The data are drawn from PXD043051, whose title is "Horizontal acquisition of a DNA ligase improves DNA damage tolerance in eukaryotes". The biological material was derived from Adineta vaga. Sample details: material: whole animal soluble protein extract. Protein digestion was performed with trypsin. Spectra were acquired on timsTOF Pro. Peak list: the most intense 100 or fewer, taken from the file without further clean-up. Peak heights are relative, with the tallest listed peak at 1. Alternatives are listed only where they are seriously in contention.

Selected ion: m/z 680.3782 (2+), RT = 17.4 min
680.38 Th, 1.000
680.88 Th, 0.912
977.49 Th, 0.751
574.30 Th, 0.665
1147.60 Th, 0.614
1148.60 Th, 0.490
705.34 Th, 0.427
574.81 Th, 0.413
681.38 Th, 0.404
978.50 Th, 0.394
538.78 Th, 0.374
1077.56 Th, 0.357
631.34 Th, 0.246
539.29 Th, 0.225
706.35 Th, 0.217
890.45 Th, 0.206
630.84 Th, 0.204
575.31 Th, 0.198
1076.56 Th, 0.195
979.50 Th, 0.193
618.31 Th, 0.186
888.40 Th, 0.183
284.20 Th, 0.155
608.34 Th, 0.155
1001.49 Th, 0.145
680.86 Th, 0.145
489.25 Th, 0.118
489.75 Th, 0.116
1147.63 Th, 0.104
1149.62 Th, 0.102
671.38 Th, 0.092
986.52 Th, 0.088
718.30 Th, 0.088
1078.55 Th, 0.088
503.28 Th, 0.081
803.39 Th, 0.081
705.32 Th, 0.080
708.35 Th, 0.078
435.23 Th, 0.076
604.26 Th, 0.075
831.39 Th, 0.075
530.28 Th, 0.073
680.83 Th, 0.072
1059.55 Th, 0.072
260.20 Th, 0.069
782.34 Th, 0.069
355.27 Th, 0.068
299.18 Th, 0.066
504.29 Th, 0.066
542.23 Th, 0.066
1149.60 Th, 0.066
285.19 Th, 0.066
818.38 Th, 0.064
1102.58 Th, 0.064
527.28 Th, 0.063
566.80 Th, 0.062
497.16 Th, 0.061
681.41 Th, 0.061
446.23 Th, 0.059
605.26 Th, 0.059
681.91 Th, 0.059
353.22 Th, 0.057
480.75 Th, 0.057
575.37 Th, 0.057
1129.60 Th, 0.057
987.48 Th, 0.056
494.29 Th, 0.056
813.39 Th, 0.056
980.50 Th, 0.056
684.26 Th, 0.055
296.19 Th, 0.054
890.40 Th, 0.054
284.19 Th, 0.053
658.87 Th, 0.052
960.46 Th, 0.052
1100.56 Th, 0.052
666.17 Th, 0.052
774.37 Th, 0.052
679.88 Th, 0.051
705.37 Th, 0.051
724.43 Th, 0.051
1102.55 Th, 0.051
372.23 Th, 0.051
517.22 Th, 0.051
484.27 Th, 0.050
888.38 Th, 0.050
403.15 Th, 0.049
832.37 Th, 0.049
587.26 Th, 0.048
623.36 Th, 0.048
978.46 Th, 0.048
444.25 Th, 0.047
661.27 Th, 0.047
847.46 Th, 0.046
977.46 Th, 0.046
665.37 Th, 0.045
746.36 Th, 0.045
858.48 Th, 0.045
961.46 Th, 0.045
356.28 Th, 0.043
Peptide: VIAVSK(cam)SDENLK
Confidence: very likely, 90%
Next best: n/a
PTMs: carbamidomethylation on K6; Error: +1.0 ppm; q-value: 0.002; Stretches of unproven order: L11-K12
Fragment assignments:
| m/z | ion |
|---|---|
| 260.20 | y2 |
| 284.20 | b3 |
| 372.23 | internal VSK(cam) |
| 489.25 | y8++ |
| 503.28 | y4 |
| 517.22 | internal K(cam)SDE |
| 538.78 | y9++ |
| 539.29 | y9++ 13C |
| 574.30 | y10++ |
| 574.81 | y10++ 13C |
| 575.31 | y10++ 13C2 |
| 618.31 | y5 |
| 630.84 | y11++ |
| 631.34 | y11++ 13C |
| 671.38 | precursor-H2O++ |
| 680.38 | precursor++ |
| 680.88 | precursor++ 13C |
| 681.38 | precursor++ 13C2 |
| 705.34 | y6 |
| 706.35 | y6 13C |
| 724.43 | b7-H2O |
| 890.45 | y7 |
| 960.46 | y8-NH3 |
| 961.46 | y8-NH3 13C |
| 977.49 | y8 |
| 978.50 | y8 13C |
| 979.50 | y8 13C2 |
| 986.52 | b9 |
| 1076.56 | y9 |
| 1100.56 | b10 |
| 1129.60 | y10-H2O |
| 1147.60 | y10 |
| 1148.60 | y10 13C |
| 1149.60 | y10 13C2 |